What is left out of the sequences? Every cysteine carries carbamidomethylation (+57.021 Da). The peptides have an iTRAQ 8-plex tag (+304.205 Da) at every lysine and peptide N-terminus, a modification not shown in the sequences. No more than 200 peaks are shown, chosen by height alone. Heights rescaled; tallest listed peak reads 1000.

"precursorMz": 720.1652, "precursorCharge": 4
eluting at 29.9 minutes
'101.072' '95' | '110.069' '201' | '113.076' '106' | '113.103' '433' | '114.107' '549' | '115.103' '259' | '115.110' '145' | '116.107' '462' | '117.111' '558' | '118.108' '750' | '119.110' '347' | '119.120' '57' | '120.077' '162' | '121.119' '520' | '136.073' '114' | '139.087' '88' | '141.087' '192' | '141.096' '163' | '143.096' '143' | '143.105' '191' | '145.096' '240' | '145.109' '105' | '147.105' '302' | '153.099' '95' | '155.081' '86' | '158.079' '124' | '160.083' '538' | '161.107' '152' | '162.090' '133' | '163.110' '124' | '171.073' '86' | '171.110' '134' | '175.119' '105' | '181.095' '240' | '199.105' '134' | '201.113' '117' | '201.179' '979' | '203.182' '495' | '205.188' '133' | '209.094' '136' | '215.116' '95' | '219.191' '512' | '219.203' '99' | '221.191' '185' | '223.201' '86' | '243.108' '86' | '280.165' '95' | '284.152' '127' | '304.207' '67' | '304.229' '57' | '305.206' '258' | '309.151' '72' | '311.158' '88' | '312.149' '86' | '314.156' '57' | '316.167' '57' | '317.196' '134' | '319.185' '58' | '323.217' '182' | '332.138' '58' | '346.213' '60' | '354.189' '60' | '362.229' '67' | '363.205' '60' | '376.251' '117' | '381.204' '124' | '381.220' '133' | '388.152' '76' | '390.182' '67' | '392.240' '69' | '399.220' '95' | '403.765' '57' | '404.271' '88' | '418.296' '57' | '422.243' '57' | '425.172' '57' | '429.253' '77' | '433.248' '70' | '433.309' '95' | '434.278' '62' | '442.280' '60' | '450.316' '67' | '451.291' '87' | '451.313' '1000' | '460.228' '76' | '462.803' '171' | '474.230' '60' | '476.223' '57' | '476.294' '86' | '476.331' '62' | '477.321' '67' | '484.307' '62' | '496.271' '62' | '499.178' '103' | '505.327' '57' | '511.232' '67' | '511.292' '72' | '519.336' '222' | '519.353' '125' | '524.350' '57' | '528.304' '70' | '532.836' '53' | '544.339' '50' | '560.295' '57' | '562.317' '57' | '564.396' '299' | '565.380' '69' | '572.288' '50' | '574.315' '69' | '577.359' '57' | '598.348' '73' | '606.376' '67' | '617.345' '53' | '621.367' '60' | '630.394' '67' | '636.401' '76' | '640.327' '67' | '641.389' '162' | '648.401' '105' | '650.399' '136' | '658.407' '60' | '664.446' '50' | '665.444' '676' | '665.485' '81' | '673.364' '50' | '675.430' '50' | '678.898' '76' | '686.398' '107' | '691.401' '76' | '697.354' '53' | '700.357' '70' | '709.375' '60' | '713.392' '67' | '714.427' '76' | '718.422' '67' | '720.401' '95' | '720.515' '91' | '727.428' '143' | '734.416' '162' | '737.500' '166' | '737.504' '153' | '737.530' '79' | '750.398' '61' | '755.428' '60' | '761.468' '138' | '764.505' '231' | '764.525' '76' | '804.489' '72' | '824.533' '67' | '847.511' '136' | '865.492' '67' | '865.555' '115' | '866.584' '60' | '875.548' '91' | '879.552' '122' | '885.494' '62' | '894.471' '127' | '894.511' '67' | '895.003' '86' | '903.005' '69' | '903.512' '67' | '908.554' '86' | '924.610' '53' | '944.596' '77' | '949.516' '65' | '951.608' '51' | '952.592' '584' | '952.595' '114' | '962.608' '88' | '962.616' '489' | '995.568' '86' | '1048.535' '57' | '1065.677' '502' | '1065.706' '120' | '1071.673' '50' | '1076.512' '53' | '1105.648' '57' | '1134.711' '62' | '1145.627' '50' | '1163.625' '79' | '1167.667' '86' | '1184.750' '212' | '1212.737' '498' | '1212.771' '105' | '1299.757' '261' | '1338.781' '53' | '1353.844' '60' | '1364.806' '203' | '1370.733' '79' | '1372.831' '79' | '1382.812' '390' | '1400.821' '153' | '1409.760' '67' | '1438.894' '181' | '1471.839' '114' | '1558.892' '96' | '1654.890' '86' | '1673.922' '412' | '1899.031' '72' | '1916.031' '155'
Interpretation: KSQIFSTASDNQPTVTIK
Conf.: confident
Monoisotopic mass: 2876.6376 Da
Explained intensity: 38%
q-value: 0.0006
Taxon: Mus musculus
Fragment matches: 113.10 reporter, 114.11 reporter, 115.10 reporter, 115.11 reporter, 116.11 reporter, 117.11 reporter, 118.11 reporter, 119.11 reporter, 119.12 reporter, 121.12 reporter, 399.22 int. PTVT, 403.77 b2-H2O++, 451.31 y1, 564.40 y2, 641.39 b6-H2O++, 650.40 b6++, 665.44 y3, 727.43 b8-H2O++, 737.50 b1, 764.51 y4, 824.53 b2, 865.56 y5, 894.47 b11++, 924.61 a3, 944.60 y6-H2O, 949.52 b12-H2O++, 952.60 b3, 962.62 y6, 1065.68 b4, 1184.75 a5, 1212.74 b5, 1299.76 b6, 1372.83 a7, 1382.81 b7-H2O, 1400.82 b7, 1471.84 b8, 1558.89 b9, 1673.92 b10, 1916.03 b12

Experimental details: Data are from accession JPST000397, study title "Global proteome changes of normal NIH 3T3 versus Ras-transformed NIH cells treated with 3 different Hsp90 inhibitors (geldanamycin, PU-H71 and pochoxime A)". Sampled organism(s): Mus musculus. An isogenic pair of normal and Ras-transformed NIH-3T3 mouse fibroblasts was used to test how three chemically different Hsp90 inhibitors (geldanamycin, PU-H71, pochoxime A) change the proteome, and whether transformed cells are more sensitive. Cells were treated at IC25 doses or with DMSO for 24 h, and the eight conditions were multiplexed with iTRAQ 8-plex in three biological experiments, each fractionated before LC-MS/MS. Cell pellets after 24 h inhibitor or DMSO treatment; tryptic digestion, iTRAQ 8-plex labelling, peptide fractionation, LC-MS/MS on TripleTOF 5600, quantification with ProteinPilot. The sample: material: cultured fibroblast cells; time: 24 h treatment; medium: DMEM with 10% fetal bovine serum; mixed in run: normal NIH-3T3 and Ras-transformed NIH-3T3 cells treated with vehicle (DMSO), geldanamycin, PU-H71 or pochoxime A. Protease used: trypsin. Mass spectrometer used: TripleTOF 5600.